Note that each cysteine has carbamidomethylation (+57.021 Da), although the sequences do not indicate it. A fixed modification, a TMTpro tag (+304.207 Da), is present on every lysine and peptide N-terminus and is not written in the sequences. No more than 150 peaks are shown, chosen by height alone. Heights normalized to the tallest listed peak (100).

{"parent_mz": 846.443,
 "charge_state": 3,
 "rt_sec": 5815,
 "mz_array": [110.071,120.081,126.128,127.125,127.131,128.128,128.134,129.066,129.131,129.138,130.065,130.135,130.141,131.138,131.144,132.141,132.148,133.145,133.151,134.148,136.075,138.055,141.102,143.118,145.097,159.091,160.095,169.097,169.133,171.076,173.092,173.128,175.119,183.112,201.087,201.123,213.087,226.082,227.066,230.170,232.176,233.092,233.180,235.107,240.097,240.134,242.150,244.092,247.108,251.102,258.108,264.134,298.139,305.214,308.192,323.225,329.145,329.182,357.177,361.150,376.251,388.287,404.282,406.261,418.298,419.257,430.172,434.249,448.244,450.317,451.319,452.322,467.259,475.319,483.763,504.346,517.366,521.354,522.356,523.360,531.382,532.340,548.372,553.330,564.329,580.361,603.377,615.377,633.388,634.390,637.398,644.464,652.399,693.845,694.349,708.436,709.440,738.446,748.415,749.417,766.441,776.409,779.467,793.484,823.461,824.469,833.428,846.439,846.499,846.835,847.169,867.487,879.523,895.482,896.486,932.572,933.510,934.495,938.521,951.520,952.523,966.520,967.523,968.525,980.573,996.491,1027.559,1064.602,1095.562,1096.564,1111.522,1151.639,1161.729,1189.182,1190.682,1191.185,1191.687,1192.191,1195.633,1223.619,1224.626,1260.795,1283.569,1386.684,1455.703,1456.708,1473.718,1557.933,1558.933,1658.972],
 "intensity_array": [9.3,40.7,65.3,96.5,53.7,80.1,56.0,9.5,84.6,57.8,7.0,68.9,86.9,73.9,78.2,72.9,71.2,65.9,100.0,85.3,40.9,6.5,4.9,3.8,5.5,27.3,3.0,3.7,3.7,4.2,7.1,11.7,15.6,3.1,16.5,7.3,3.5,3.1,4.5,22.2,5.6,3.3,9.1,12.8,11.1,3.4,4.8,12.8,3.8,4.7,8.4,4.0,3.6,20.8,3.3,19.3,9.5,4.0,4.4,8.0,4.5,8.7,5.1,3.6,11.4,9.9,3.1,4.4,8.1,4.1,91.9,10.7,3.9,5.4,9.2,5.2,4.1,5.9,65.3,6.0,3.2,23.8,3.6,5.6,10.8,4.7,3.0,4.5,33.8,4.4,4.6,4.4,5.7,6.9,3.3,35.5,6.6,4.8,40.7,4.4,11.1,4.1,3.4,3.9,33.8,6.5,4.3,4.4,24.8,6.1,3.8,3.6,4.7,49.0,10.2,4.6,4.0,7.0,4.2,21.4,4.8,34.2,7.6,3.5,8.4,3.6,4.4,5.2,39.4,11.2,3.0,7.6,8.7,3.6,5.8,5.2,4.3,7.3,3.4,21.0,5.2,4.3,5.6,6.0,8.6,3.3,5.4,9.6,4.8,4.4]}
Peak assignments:
451.319  y1
522.356  y2
708.436  y3
823.461  y4
951.520  y5
1064.602  y6
1151.639  y7
419.257  b1
532.340  b2
633.388  b3
748.415  b4
895.482  b5
966.520  b6
1095.562  b7
1223.619  b8
1386.684  b9
1473.718  b10
933.510  y5-H2O
934.495  y5-NH3
467.259  y5-H2O++
615.377  b3-H2O
1455.703  b10-H2O
504.346  a2
867.487  a5
938.521  a6
1195.633  a8
846.439  precursor+++
173.092  internal AE-CO
173.128  internal SI-CO
183.112  internal SI-H2O
201.087  internal AE
201.123  internal SI
233.092  internal YS-H2O
240.097  internal EQ-H2O
242.150  internal IQ
244.092  internal QD
251.102  internal YS
258.108  internal EQ
329.145  internal AEQ
329.182  internal SIQ
357.177  internal IQD
430.172  internal QDW
120.081  imm(F)
136.075  imm(Y)
159.091  imm(W)
305.214  tag ion
126.128  tag reporter
127.125  tag reporter
127.131  tag reporter
128.128  tag reporter
128.134  tag reporter
129.131  tag reporter
129.138  tag reporter
130.135  tag reporter
130.141  tag reporter
131.138  tag reporter
131.144  tag reporter
132.141  tag reporter
132.148  tag reporter
133.145  tag reporter
133.151  tag reporter
134.148  tag reporter
160.095  imm(W) M+1
452.322  y1 M+1
523.360  y2 M+1
634.390  b3 M+1
709.440  y3 M+1
749.417  b4 M+1
824.469  y4 M+1
896.486  b5 M+1
952.523  y5 M+1
967.523  b6 M+1
968.525  b6 M+2
1096.564  b7 M+1
1224.626  b8 M+1
1456.708  b10-H2O M+1
Best match: NLTDFAEQYSIQDWAK
Confidence: 99%
Mods: only the fixed ones
Chemical formula: C103[13C]14H175N23[15N]4O35
Share of listed intensity explained: 82%
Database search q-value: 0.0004
Precursor neutral mass: 2536.307 Da
Stretches of unproven order: none

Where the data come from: Taxonomy: Homo sapiens. The protease used was trypsin. For these measurements the instrument was Orbitrap Exploris 480 and fragmentation was done by HCD.